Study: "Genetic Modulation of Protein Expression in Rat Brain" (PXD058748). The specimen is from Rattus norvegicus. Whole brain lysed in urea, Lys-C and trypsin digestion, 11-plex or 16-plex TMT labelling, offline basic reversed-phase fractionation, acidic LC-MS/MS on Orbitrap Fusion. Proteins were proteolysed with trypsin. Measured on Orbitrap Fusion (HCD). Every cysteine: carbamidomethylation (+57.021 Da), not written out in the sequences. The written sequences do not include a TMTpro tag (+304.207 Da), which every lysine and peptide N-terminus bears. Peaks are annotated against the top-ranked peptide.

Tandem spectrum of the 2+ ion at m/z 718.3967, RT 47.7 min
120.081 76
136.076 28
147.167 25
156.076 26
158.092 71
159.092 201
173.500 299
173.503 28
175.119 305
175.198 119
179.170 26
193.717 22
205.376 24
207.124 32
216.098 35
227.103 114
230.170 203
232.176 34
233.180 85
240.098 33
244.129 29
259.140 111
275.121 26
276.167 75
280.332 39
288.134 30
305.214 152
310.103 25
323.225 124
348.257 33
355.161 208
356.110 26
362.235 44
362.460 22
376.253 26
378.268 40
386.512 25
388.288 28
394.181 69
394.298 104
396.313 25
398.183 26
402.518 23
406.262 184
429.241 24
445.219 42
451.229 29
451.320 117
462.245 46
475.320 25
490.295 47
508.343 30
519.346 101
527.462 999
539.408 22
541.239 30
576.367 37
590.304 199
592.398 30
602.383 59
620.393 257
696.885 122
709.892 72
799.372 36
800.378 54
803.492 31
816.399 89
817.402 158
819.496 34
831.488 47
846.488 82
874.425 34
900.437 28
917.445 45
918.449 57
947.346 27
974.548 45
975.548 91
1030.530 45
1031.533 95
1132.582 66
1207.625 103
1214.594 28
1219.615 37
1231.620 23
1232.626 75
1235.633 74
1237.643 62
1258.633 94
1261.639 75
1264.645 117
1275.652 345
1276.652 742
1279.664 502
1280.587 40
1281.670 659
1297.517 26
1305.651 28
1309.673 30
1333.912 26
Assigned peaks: 175.119 is y1, 620.393 is b3, 355.161 is int(PEQ), 159.092 is imm. W, 590.304 is y4, 406.262 is b1, 305.214 is whole tag, 259.140 is y2-NH3, 519.346 is b2, 816.399 is y6, 846.488 is b5, 276.167 is y2, 158.092 is y1-NH3, 602.383 is b3-H2O, 462.245 is y3, 1030.530 is y8, 974.548 is b6, 917.445 is y7, 445.219 is y3-NH3, 378.268 is a1, 799.372 is y6-NH3, 541.239 is int(PEQW), 592.398 is a3
Peptide: TLTPEQWTR - 0.99
Molecular formula: C58[13C]7H103N15[15N]2O19 | Calculated monoisotopic mass: 1434.7792 Da | Bond coverage: 7 of 8 | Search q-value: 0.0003 | Measured neutral mass: 1434.779 Da